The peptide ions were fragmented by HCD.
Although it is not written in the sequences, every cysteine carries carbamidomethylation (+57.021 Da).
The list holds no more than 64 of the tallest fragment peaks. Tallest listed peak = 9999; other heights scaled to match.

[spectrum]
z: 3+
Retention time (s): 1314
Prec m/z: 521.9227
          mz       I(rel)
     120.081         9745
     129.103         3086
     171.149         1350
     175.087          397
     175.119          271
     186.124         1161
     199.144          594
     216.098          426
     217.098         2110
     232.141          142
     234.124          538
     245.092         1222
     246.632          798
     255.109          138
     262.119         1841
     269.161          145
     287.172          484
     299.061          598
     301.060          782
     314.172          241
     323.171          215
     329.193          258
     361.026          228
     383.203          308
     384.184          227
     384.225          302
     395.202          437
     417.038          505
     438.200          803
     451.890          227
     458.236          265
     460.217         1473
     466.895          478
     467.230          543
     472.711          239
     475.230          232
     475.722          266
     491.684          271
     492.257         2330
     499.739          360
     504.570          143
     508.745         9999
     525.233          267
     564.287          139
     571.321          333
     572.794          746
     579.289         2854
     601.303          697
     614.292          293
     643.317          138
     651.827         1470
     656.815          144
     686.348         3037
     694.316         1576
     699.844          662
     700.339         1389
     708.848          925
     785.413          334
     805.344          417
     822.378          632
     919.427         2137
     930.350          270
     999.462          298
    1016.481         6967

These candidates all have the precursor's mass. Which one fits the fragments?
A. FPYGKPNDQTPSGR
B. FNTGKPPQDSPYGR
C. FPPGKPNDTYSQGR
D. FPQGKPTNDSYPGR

Candidate B. Match counts for b and y ions: 6 for A, 18 for B, 3 for C and 8 for D.

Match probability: 99%
Fragment ions: 508.75 y9++; 120.08 Imm-F; 1016.48 y9; 579.29 y5; 492.26 y4; 919.43 y8; 262.12 b2; 694.32 y6; 460.22 y8++; 651.83 y12++; 700.34 y13-NH3++; 245.09 b2-NH3; 186.12 internal GK; 708.85 y13++; 438.20 internal PPQD; 246.63 y4++; 572.79 y10++; 601.30 y11++; 699.84 y13-H2O++; 822.38 y7; 234.12 a2; 287.17 internal TGK; 395.20 y3; 216.10 internal NT; 805.34 y7-NH3; 499.74 y9-H2O++; 384.23 internal TGKP; 999.46 y9-NH3; 175.12 y1; 525.23 internal PPQDS; 475.23 y4-NH3; 323.17 b6++; 269.16 internal TGK-H2O; 232.14 y2; 643.32 y12-NH3++